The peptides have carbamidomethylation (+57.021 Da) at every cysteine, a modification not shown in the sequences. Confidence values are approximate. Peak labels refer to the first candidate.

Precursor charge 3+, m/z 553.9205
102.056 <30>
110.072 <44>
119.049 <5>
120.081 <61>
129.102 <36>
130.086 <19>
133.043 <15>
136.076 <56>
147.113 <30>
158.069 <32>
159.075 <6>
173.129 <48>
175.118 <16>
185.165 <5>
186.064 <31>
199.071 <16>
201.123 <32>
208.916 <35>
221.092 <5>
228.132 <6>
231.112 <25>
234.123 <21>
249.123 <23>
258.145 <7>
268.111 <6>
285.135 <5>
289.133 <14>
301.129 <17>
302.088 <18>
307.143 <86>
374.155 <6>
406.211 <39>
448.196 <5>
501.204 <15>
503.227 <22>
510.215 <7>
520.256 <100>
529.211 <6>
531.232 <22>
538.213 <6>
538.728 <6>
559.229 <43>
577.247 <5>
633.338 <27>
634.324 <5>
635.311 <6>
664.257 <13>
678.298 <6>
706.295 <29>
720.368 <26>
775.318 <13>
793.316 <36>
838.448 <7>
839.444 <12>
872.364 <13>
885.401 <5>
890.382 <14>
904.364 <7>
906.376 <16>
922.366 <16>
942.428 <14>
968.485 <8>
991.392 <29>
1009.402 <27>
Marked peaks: 147.113: y1; 307.143: y2; 406.211: y3; 520.256: y4; 633.338: y5; 720.368: y6; 577.247: b4; 129.102: y1-H2O; 130.086: y1-NH3; 289.133: y2-H2O; 503.227: y4-NH3; 559.229: b4-H2O; 706.295: b5-H2O; 793.316: b6-H2O; 922.366: b7-H2O; 1009.402: b8-H2O; 102.056: a1; 249.123: a2; 173.129: int. SL-CO; 201.123: int. SL; 228.132: int. LN; 285.135: int. HF; 301.129: int. YH; 448.196: int. FYH; 110.072: imm. H; 120.081: imm. F; 133.043: imm. C(cam); 136.076: imm. Y
Assignment: EFYHFSESLNVCK (prob. 99%)
Mods: only the fixed ones
Elemental formula: C75H106N18O23S
Mass error: -0.1 ppm
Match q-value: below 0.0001
Neutral mass: 1658.740 Da

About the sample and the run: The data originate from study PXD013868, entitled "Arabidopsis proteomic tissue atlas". Organism of origin: Arabidopsis thaliana. Conditions of this sample: strain: Columbia-0; genotype: wild type. Proteins were proteolysed with trypsin. Which instrument and fragmentation? Q Exactive HF and HCD.